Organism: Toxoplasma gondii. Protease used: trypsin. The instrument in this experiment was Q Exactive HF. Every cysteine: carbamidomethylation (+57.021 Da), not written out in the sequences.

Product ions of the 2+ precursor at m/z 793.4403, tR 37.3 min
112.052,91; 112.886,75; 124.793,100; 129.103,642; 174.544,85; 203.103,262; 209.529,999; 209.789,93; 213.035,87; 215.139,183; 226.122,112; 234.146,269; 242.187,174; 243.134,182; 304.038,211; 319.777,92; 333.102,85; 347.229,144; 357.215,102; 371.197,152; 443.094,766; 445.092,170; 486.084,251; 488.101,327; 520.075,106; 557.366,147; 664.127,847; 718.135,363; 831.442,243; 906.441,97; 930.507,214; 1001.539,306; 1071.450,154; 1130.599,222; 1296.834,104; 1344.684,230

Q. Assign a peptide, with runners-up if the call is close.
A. LKDVEAVCNPIISK (0.90)

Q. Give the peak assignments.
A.
mz,ion
234.146,y2
347.229,y3
557.366,y5
831.442,y7
930.507,y8
1001.539,y9
1130.599,y10
1344.684,y12
242.187,b2
357.215,b3
129.103,y1-H2O

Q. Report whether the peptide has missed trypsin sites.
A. The enzyme failed to cut after K2, giving a count of 1.

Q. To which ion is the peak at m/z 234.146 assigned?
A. m/z 234.146 = y2; the last 2 residues (SK), charge 1+.

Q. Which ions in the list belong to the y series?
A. y2, y3, y5, y7, y8, y9, y10 and y12.

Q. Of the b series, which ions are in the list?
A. b2 and b3.